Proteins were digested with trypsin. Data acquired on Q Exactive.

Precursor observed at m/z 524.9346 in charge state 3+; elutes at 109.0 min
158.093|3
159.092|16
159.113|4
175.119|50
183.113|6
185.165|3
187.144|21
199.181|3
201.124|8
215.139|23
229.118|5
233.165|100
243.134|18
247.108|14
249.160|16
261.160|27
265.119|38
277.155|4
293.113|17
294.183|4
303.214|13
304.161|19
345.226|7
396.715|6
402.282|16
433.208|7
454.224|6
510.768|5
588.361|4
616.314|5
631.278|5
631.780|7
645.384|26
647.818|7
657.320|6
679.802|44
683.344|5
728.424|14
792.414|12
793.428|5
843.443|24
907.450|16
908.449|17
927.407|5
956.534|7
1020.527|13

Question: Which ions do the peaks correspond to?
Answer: {"175.119": "y1 +R", "303.214": "y2 +K", "402.282": "y3 +V", "588.361": "y4 +W", "645.384": "y5 +G", "792.414": "y6 +M(ox)", "396.715": "y6 2+", "907.450": "y7 +D", "454.224": "y7 2+", "1020.527": "y8 +L", "510.768": "y8 2+", "261.160": "b2 +FL", "158.093": "y1-NH3", "728.424": "y6-CH4SO", "843.443": "y7-CH4SO", "956.534": "y8-CH4SO", "647.818": "y10-H2O 2+", "233.165": "a2", "201.124": "internal LD-CO", "215.139": "internal LE-CO", "229.118": "internal LD", "243.134": "internal LE", "249.160": "internal YL-CO", "265.119": "internal EY-CO", "277.155": "internal YL", "293.113": "internal EY", "159.092": "imm W", "908.449": "y7 M+1"}

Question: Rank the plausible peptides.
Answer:
#1 FLEYLDM(ox)GWVKR (confidence 99%)

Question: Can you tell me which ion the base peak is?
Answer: Ion a2 is the peak at m/z 233.165: the first 2 residues (FL), charge 1+, minus CO.

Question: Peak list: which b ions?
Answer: b2.

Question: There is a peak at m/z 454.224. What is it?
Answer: The m/z 454.224 peak is y7 2+, meaning the last 7 residues (DMGWVKR), charge 2+.

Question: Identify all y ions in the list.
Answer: y1, y2, y3, y4, y5, y6, y7 and y8.